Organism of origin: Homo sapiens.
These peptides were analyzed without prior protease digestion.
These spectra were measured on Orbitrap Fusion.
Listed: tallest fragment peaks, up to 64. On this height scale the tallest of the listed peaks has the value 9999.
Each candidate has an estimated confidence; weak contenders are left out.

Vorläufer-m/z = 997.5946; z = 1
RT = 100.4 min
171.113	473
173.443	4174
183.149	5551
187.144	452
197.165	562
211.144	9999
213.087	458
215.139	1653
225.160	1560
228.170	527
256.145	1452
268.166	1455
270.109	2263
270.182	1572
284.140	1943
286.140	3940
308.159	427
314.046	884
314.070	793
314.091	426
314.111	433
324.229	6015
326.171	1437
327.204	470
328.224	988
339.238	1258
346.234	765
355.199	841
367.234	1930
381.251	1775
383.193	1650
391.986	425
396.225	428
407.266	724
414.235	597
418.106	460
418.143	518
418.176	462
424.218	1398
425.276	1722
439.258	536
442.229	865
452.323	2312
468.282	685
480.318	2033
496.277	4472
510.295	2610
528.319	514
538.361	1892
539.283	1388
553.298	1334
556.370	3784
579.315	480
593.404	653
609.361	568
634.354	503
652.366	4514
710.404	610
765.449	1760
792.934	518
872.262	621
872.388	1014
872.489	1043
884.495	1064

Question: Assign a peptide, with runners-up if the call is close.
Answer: GVIGDPLLTL - 99%

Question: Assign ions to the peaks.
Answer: 215.139 = y2-H2O | 270.182 = b3 | 327.204 = b4 | 328.224 = y3-H2O | 346.234 = y3 | 414.235 = a5 | 424.218 = b5-H2O | 442.229 = b5 | 538.361 = y5-H2O | 539.283 = b6 | 556.370 = y5 | 634.354 = b7-H2O | 652.366 = b7 | 710.404 = y7-H2O | 765.449 = b8